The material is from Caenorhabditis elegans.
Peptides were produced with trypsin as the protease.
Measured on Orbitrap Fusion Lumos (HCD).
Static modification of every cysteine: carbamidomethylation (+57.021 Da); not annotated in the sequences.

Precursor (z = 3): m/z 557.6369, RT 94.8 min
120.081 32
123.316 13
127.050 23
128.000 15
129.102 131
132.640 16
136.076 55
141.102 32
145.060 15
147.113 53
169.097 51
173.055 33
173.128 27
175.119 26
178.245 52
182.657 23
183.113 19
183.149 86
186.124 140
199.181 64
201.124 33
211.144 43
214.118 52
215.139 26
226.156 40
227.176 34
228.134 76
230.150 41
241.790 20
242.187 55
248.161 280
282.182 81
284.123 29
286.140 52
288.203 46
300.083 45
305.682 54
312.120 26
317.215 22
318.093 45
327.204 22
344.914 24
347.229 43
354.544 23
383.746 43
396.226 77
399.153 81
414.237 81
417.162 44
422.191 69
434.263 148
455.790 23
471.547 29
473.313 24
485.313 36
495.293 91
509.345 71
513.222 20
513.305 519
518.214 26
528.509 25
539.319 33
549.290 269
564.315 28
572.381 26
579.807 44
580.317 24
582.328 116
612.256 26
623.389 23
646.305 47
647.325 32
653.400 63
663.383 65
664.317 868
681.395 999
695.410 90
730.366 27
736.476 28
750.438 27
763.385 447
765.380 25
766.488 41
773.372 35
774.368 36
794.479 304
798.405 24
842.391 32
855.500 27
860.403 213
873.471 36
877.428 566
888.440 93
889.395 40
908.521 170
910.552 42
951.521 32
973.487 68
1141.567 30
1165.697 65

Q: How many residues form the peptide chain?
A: The peptide has 16 residues.

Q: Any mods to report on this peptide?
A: Yes (deamidation on N11).

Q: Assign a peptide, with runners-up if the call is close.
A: GDLKVPAINVN[Deamidated]DSVTK, 99%

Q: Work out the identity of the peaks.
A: 129.102 [y1-H2O], 141.102 [internal PA-CO], 145.060 [a2], 147.113 [y1], 169.097 [internal PA], 173.055 [b2], 173.128 [internal VT-CO], 183.113 [internal VT-H2O], 186.124 [internal NV-CO], 201.124 [internal VT], 214.118 [internal NV], 228.134 [internal IN], 230.150 [y2-H2O], 242.187 [internal LK], 248.161 [y2], 282.182 [internal PAI], 286.140 [b3], 300.083 [internal N[Deamidated]DS-H2O], 305.682 [b6++], 318.093 [internal N[Deamidated]DS], 327.204 [internal INV], 347.229 [y3], 396.226 [b4-H2O], 414.237 [b4], 417.162 [internal VN[Deamidated]DS], 434.263 [y4], 495.293 [b5-H2O], 513.305 [b5], 549.290 [y5], 579.807 [y11++], 646.305 [y6-H2O], 653.400 [a7], 663.383 [b7-H2O], 664.317 [y6], 681.395 [b7], 763.385 [y7], 766.488 [a8], 794.479 [b8], 860.403 [y8-NH3], 877.428 [y8], 908.521 [b9], 973.487 [y9-NH3], 1141.567 [y11-NH3]

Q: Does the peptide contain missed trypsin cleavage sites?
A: 1 in total, after K4.

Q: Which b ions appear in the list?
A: b2, b3, b4, b5, b6, b7, b8 and b9.